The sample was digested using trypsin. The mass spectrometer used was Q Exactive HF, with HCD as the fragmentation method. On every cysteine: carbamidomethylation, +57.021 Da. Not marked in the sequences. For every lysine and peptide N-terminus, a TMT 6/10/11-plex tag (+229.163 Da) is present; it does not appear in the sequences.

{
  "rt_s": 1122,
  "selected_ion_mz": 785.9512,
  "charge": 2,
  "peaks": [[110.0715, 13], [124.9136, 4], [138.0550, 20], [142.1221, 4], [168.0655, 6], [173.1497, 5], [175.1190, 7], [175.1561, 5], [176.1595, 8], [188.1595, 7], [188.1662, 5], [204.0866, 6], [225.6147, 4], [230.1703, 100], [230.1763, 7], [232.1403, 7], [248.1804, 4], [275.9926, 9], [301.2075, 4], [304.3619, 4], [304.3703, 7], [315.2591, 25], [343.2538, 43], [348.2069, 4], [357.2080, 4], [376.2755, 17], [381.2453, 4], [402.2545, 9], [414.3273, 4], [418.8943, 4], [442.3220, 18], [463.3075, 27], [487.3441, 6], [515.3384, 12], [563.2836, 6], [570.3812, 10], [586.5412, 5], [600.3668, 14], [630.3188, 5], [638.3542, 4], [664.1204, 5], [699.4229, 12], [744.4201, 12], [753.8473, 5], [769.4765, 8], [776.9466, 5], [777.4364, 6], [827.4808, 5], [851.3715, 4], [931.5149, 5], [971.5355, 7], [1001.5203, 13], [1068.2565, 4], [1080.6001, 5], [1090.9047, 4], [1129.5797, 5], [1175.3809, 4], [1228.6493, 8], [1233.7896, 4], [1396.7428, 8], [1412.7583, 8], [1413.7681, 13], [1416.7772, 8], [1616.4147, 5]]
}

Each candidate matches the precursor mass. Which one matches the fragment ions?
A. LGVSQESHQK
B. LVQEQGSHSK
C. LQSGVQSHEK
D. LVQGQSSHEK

B, which is LVQEQGSHSK. Matched b and y ions by option: 3 for A, 13 for B, 3 for C and 7 for D.

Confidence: confident, 99%
Annotated peaks: 110.0715 imm(H), 230.1703 whole tag, 315.2591 a1+, 343.2538 b1+, 376.2755 y1+, 414.3273 a2+, 442.3220 b2+, 463.3075 y2+, 570.3812 b3+, 600.3668 y3+, 699.4229 b4+, 744.4201 y5+, 776.9466 p-H2O++, 777.4364 p-NH3++, 827.4808 b5+, 971.5355 b7+, 1001.5203 y7+, 1129.5797 y8+, 1228.6493 y9+